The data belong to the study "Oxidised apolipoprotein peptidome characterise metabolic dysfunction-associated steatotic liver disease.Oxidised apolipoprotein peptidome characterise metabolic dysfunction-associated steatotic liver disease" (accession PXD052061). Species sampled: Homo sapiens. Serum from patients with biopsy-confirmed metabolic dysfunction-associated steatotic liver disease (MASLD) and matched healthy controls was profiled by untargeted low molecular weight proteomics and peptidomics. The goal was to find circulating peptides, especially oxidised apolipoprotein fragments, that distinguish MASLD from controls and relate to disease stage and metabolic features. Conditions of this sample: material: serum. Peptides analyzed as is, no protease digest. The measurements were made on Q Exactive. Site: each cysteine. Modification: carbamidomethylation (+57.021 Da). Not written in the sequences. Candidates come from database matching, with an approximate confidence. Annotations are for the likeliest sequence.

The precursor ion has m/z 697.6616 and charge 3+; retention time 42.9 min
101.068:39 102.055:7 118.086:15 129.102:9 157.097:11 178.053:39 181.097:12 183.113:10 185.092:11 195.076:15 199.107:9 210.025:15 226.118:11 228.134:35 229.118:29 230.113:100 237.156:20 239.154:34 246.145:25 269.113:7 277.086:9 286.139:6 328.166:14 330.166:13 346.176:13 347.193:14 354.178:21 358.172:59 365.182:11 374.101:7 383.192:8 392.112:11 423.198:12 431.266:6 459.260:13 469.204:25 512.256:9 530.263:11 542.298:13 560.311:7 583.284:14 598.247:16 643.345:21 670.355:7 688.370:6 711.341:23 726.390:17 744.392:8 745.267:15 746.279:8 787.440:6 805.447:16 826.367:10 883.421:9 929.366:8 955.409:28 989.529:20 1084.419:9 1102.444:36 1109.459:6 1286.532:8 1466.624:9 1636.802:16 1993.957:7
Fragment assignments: 102.055 is imm E, 118.086 is y1+, 157.097 is int(PS-CO), 181.097 is int(PT-H2O), 185.092 is int(PS), 199.107 is int(PT), 226.118 is int(QP), 228.134 is y2-H2O+, 229.118 is y2-NH3+, 230.113 is b2+, 246.145 is y2+, 277.086 is int(EM[+15.9949]), 286.139 is int(SPT), 328.166 is int(PTF-H2O), 330.166 is y3-NH3+, 346.176 is int(PTF), 347.193 is y3+, 354.178 is int(QQP), 358.172 is b3+, 374.101 is int(DEM[+15.9949]-H2O), 383.192 is int(PSPT), 392.112 is int(DEM[+15.9949]), 459.260 is int(PTFL), 469.204 is int(PQQD), 530.263 is int(PSPTF), 560.311 is int(PTFLT), 583.284 is b5+, 598.247 is int(PQQDE), 643.345 is int(PSPTFL), 688.370 is int(PTFLTQ), 711.341 is b6+, 787.440 is y7-H2O+, 805.447 is y7+, 826.367 is b7+, 955.409 is b8+, 989.529 is y9+, 1102.444 is b9+, 1286.532 is b11+, 1466.624 is b13-H2O+
First choice: TQQPQQDEM[+15.9949]PSPTFLTQV
Match confidence: very high
Next best: -
Modified residues: oxidation on M9; Monoisotopic mass: 2089.9626 Da; Share of listed intensity explained: 67%; Backbone bonds with an ion: 11 of 17